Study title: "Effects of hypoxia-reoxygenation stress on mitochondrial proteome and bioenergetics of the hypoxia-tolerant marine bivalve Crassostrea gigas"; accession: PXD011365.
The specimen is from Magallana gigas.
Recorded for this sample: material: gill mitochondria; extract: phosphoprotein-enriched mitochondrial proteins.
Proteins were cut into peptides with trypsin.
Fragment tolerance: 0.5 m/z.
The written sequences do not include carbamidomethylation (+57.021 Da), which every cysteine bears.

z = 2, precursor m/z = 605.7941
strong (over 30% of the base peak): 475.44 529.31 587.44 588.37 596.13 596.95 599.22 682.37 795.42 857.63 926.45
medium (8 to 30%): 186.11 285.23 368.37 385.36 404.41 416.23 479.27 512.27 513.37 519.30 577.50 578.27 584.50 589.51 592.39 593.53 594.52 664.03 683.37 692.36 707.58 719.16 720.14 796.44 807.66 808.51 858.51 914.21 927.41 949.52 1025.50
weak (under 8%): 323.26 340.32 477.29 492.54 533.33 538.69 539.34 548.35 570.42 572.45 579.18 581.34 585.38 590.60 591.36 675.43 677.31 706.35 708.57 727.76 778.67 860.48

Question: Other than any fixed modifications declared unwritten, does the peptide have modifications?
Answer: No.

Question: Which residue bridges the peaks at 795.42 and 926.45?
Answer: For a gap of 131.03, the match is methionine (M), with residue mass 131.04.

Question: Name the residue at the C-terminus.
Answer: Lysine, written K.

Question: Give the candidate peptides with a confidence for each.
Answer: {"ANVMLYDDAAK": "99%"}

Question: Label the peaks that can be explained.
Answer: 519.30 -> y5, 682.37 -> y6, 795.42 -> y7, 926.45 -> y8, 1025.50 -> y9, 570.42 -> y10^2+, 186.11 -> b2, 285.23 -> b3, 416.23 -> b4, 529.31 -> b5, 692.36 -> b6, 512.27 -> b5-NH3, 675.43 -> b6-NH3, 596.95 -> parent-H2O^2+, 683.37 -> y6 isotope, 796.44 -> y7 isotope, 927.41 -> y8 isotope

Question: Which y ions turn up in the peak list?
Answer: y5, y6, y7, y8, y9 and y10.